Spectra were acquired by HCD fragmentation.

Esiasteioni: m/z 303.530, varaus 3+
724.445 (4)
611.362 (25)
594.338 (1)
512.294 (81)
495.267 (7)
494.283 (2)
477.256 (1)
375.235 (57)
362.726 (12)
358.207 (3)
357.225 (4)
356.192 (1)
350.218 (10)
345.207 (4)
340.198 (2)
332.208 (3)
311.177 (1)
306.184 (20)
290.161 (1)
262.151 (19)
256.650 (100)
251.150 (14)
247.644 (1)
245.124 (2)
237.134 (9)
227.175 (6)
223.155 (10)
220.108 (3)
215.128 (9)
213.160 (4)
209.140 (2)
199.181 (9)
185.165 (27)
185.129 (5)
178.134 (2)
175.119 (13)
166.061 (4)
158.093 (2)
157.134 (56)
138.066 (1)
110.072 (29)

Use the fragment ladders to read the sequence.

The precursor, m/z 303.530 with charge state 3+, has neutral mass 907.568 Da.

Starting from water plus a proton (19.018), the y series reads from the C-terminus:
y1 175.119: +156.101 = R
y2 262.151: +87.032 = S
y3 375.235: +113.084 = L/I
y4 512.294: +137.059 = H
y5 611.362: +99.068 = V
y6 724.445: +113.083 = L/I
What is left from the last y ion to MH+: 184.13 = possibly A + L/I (order not shown)

Together the steps give [184.13 Da]LVHLSR, with each open stretch written as its mass. Any L could be I.

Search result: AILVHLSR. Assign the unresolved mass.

184.13 = AI (calculated 184.121)
Calculated mass 907.560 Da; observed 907.568 Da.

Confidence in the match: highly likely, 90%
Fragment assignments:
- y1, 175.119
- y2, 262.151
- y3, 375.235
- y4, 512.294
- y4^2, 256.650
- y5, 611.362
- y5^2, 306.184
- y6, 724.445
- y6^2, 362.726
- b2, 185.129
- y1-NH3, 158.093
- y2-NH3, 245.124
- y3-H2O, 357.225
- y3-NH3, 358.207
- y4-H2O, 494.283
- y4-NH3, 495.267
- y4-H2O^2, 247.644
- y5-NH3, 594.338
- a2, 157.134
- internal LV-CO, 185.165
- internal IL-CO, 199.181
- internal VH-CO, 209.140
- internal LV, 213.160
- internal HL-CO, 223.155
- internal IL, 227.175
- internal VH, 237.134
- internal HL, 251.150
- internal LVH, 350.218
- Imm-H, 110.072